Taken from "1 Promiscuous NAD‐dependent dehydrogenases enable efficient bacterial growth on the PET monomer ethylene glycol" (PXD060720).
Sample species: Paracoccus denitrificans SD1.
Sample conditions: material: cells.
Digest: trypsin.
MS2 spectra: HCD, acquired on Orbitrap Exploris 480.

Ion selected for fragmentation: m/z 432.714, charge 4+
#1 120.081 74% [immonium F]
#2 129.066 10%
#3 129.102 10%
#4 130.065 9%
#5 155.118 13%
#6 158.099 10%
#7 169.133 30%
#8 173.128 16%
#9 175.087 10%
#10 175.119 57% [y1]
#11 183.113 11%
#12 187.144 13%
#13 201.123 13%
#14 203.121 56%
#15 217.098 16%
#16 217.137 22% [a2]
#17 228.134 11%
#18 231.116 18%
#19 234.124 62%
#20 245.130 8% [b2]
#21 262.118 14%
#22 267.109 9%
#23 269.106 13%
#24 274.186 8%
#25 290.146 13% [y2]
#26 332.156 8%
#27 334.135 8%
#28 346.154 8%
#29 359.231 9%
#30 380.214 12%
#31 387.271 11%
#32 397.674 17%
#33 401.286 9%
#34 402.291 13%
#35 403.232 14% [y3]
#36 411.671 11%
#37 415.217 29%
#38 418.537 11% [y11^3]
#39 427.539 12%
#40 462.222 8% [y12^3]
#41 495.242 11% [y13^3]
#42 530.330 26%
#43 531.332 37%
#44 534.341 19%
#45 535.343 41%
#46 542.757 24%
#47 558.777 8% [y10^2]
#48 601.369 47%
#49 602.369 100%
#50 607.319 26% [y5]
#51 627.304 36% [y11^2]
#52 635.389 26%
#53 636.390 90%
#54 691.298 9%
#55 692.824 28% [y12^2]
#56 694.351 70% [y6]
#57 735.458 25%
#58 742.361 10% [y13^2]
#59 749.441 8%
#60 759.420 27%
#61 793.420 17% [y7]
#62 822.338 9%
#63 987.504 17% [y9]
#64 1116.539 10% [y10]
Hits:
* IMVMHEGHVSGFLDR [confident]
Modifications: none; Formula: C75H118N22O21S2; Monoisotopic mass: 1726.8283 Da; Matched intensity: 31%; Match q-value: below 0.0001; From protein: Ribose/galactose/methyl galactoside import ATP-binding protein (Pden_1683, A1B2N6); Protein positions: 475-489; Species: Paracoccus denitrificans
Looks chimeric with: GAVTFLVR (2+, m/z 431.76): b2 = 129.07; b3 = 228.13; y2 = 274.19; y3 = 387.27; y4 = 534.34; y5 = 635.39